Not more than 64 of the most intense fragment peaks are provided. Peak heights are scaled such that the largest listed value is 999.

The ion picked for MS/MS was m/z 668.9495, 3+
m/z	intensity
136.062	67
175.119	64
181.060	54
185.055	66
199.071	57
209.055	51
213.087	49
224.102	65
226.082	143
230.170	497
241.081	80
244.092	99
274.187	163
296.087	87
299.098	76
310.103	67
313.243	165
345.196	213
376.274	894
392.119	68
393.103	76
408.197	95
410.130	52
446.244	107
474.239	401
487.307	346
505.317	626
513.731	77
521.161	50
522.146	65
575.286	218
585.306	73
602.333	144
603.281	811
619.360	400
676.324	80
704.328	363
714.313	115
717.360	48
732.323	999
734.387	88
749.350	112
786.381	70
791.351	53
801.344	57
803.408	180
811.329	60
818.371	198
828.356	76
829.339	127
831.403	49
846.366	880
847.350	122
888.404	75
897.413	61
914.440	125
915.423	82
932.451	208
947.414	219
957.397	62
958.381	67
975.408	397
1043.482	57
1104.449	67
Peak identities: 376.27 = y1, 505.32 = y2, 619.36 = y3, 734.39 = y4, 345.20 = b1, 474.24 = b2, 603.28 = b3, 732.32 = b4, 846.37 = b5, 975.41 = b6, 1104.45 = b7, 487.31 = y2-H2O, 602.33 = y3-NH3, 717.36 = y4-NH3, 803.41 = y5-H3PO4, 932.45 = y6-H3PO4, 714.31 = b4-H2O, 828.36 = b5-H2O, 829.34 = b5-NH3, 957.40 = b6-H2O, 958.38 = b6-NH3, 446.24 = a2, 575.29 = a3, 704.33 = a4, 818.37 = a5, 947.41 = a6, 226.08 = internal-EN-H2O, 244.09 = internal-EN, 230.17 = intact tag
Proposed peptides:
#1 (+229.16)-DEEENEES(+79.97)DNEK(+229.16) (0.99)
Chemical formula: C71[13C]8H124N17[15N]2O39P; Matched intensity: 77%; Source protein: DNA topoisomerase 2-alpha (TOP2A, P11388); Termini: one end was not made by the enzyme

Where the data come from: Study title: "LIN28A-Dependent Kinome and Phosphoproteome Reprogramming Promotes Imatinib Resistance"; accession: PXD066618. The sample comes from Homo sapiens. The sample: material: cells; medium: IMDM with GlutaMAX and 10% fetal bovine serum; extract: pSer/pThr phosphopeptides (Ti4+-IMAC). The protease here was trypsin. Measured on Q Exactive Plus (HCD).